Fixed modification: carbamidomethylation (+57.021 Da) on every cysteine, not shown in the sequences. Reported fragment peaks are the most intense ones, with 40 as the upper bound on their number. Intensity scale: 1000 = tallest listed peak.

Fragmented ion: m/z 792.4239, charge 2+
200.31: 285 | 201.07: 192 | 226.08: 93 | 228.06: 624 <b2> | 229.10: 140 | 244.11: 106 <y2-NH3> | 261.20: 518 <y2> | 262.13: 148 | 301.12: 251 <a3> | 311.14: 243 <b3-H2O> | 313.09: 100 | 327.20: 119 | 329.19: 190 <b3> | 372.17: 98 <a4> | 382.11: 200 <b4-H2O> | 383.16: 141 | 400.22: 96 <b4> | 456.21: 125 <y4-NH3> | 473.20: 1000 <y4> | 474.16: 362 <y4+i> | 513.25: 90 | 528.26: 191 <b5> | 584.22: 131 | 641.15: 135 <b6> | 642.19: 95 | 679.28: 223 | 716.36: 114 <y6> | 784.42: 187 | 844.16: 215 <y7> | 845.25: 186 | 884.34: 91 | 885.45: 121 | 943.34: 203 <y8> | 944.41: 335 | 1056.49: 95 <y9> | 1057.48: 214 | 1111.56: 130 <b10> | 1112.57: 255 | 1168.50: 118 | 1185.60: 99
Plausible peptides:
1. NITAQIVKQDPDNK: near certain
PTMs: none
Calculated monoisotopic mass: 1582.8315 Da
Precursor mass error: +1.1 ppm
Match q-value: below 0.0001

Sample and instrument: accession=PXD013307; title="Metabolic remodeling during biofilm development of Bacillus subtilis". The analysed material came from Bacillus subtilis subsp. subtilis NCIB 3610 = ATCC 6051 = DSM 10. Conditions of this sample: strain: NCIB 3610; material: pellicle biofilm cells; time: 32 h. The digest was prepared with trypsin. Fragmentation was done with HCD. Fragment masses are of low resolution, good to about 0.5 m/z.